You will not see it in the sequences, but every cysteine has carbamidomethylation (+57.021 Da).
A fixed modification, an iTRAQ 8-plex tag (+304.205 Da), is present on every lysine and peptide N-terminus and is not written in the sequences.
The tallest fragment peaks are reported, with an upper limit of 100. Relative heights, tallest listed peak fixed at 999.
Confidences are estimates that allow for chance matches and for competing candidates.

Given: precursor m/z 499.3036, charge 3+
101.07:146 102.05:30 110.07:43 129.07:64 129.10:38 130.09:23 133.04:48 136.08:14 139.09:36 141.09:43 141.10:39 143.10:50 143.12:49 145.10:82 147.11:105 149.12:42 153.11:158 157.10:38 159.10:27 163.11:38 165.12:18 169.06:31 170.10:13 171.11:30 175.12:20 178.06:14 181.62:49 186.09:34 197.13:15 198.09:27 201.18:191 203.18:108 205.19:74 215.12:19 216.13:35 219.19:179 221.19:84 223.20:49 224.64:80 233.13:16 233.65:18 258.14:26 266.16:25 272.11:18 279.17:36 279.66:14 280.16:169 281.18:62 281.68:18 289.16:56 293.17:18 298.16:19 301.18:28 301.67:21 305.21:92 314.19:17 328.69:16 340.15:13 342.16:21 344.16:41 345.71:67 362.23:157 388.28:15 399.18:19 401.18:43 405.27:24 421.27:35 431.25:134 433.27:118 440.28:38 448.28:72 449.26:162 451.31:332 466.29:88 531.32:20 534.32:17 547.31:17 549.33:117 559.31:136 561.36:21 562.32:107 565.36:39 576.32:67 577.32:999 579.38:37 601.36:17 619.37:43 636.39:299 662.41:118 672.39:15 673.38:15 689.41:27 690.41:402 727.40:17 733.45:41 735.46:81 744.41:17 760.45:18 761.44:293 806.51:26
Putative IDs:
* GSQLAVGQK (almost certain)
Modifications: only the fixed ones | Calculated mass: 1494.8980 Da | Precursor error: -6.0 ppm | Backbone bonds with an ion: 8 of 8 | Residues whose order the peaks leave open: none
Ions assigned:
| m/z | ion |
|---|---|
| 577.32 | b3 |
| 690.41 | b4 |
| 451.31 | y1 |
| 636.39 | y3 |
| 761.44 | b5 |
| 449.26 | b2 |
| 362.23 | b1 |
| 101.07 | immonium Q |
| 559.31 | b3-H2O |
| 431.25 | b2-H2O |
| 662.41 | a4 |
| 549.33 | a3 |
| 305.21 | intact tag |
| 735.46 | y4 |
| 143.12 | int(AV-CO) |
| 619.37 | y3-NH3 |
| 733.45 | a5 |
| 157.10 | int(VG) |
| 129.10 | int(VG-CO) |
| 579.38 | y2 |
| 421.27 | a2 |
| 186.09 | int(GQ) |
| 171.11 | int(AV) |
| 806.51 | y5 |
| 561.36 | y2-H2O |
| 281.68 | y2-NH3 2+ |
| 744.41 | b5-NH3 |
| 673.38 | b4-NH3 |
| 672.39 | b4-H2O |

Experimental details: The material is from Capra hircus. Sample details: strain: Anhui white goat; material: ovary; itraq mix: prepubertal and pubertal ovaries. The proteins were cleaved with trypsin. Analysis was carried out on Q Exactive HF.